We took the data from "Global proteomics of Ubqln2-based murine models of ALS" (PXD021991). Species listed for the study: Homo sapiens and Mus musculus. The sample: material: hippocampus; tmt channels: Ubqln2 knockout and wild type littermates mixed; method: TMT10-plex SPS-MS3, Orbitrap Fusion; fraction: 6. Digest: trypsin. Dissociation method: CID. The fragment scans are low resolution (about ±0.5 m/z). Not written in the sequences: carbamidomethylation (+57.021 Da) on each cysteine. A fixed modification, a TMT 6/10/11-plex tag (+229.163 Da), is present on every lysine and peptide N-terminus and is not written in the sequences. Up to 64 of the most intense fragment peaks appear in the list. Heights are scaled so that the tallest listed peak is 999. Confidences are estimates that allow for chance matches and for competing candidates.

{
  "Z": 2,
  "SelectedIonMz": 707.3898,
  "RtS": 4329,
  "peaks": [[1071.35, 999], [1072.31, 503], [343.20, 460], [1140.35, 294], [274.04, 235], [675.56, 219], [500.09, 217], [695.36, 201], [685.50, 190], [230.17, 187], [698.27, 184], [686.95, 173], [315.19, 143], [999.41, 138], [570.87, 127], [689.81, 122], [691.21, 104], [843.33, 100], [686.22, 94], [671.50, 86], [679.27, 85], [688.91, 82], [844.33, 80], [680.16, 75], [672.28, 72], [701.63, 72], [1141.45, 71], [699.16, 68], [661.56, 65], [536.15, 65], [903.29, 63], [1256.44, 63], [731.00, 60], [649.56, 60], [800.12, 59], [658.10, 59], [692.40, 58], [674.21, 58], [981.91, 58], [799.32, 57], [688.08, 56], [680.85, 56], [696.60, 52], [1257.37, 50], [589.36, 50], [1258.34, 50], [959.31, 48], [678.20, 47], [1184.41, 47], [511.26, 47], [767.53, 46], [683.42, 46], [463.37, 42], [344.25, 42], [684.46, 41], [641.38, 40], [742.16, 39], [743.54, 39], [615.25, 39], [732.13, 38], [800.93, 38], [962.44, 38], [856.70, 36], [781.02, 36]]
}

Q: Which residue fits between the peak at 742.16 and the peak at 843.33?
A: The separation is 101.17, consistent with threonine (T) at residue mass 101.05.

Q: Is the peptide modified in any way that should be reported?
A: No modification to report.

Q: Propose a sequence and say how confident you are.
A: LPACATPAEVR
Certainty: very strong, 98%
Other candidates: none found

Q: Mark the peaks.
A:
y2 274.04
y8 903.29
y10 1071.35
y10²⁺ 536.15
b1 343.20
b3 511.26
b4 671.50
b5 742.16
b6 843.33
b9 1140.35
a1 315.19
prec-H2O²⁺ 698.27
y10 13C 1072.31
b9 13C 1141.45

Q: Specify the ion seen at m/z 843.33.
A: At m/z 843.33 the ion is b6, which denotes the first 6 residues (LPACAT), charge 1+.

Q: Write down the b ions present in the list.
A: b1, b3, b4, b5, b6 and b9.

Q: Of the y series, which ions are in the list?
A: y2, y8 and y10.